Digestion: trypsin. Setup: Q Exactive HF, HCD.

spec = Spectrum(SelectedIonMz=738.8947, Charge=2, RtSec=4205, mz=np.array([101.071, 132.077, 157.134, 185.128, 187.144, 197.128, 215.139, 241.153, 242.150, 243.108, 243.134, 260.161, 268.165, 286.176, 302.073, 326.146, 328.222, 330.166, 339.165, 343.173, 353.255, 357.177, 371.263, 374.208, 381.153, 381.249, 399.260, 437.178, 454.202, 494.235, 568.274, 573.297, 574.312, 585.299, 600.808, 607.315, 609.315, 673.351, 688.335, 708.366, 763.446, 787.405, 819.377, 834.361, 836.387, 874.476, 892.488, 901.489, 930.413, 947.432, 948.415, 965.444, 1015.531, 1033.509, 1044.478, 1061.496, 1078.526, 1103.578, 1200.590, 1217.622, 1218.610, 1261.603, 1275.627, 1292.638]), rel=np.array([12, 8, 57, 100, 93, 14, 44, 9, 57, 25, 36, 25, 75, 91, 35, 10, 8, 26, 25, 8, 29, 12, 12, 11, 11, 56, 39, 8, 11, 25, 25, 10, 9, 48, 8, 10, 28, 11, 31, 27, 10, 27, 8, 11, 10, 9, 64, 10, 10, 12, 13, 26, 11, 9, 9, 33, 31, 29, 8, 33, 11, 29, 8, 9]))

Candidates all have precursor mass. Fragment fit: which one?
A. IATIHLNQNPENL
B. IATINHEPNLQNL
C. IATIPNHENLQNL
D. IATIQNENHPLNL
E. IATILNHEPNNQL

Candidate E. b and y ions matched: 7 for A, 8 for B, 8 for C, 6 for D and 13 for E.

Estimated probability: 0.99
Assignments: 101.071 imm(Q), 157.134 a(2), 185.128 b(2), 187.144 internal TI-CO, 197.128 internal TI-H2O, 215.139 internal TI, 242.150 y(2)-H2O, 243.108 internal NQ, 243.134 y(2)-NH3, 260.161 y(2), 268.165 b(3)-H2O, 286.176 b(3), 326.146 internal PNN, 328.222 internal TIL, 357.177 y(3)-NH3, 371.263 a(4), 381.153 internal NHE, 381.249 b(4)-H2O, 399.260 b(4), 454.202 internal PNNQ, 494.235 internal LNHE, 568.274 y(5)-NH3, 585.299 y(5), 600.808 b(11)-NH3^2+, 609.315 b(11)^2+, 673.351 b(12)^2+, 763.446 b(7), 874.476 b(8)-H2O, 892.488 b(8), 947.432 y(8)-H2O, 948.415 y(8)-NH3, 965.444 y(8), 1061.496 y(9)-NH3, 1078.526 y(9), 1103.578 b(10), 1200.590 b(11)-NH3, 1217.622 b(11), 1275.627 y(11)-NH3